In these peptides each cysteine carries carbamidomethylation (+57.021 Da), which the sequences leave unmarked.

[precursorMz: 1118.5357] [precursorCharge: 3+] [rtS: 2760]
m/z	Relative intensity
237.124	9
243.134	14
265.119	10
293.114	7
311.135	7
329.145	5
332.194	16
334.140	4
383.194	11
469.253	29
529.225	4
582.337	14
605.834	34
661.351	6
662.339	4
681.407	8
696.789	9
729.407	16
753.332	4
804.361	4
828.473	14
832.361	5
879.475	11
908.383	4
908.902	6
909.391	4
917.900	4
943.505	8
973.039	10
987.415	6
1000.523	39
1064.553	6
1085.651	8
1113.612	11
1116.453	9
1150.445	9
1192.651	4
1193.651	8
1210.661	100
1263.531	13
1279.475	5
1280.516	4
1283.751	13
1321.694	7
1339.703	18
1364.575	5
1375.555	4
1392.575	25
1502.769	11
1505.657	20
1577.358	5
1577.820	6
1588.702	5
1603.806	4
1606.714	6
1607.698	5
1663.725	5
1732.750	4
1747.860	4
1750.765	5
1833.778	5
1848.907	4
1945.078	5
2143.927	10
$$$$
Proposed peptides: no reliable match

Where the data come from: The proteins were cleaved with trypsin. The peptides were measured on Q Exactive HF.